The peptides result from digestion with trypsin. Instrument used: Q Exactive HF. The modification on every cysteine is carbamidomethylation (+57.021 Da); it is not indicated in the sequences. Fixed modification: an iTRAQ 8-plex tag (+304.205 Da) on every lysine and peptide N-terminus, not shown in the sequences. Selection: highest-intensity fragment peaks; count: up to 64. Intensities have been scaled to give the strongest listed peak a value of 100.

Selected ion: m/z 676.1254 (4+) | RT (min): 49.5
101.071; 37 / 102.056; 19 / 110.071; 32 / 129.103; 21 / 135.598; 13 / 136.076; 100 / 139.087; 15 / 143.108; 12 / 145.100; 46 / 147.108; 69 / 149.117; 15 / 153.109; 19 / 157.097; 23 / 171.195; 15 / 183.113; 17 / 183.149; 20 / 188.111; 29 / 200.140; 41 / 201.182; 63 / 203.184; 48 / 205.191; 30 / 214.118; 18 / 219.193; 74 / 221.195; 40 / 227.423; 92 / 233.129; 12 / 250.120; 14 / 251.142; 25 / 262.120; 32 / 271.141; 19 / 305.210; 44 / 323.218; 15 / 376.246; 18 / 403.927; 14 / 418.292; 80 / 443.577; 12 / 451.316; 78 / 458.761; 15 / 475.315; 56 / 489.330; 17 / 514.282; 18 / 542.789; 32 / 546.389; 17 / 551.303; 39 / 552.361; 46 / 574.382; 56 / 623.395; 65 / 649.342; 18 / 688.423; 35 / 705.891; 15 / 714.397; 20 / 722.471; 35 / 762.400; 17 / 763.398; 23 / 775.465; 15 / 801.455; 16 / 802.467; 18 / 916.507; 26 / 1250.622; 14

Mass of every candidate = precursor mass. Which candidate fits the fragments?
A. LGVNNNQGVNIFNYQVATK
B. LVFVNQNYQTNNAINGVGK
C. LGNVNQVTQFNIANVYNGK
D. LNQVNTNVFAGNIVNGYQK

Option A: LGVNNNQGVNIFNYQVATK.

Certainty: 99%
Interpreted peaks:
mz,ion
101.071,Q immonium
136.076,Y immonium
305.210,cleaved tag
418.292,b1
451.316,y1
475.315,b2
546.389,a3
552.361,y2
574.382,b3
623.395,y3
688.423,b4
722.471,y4
802.467,b5
916.507,b6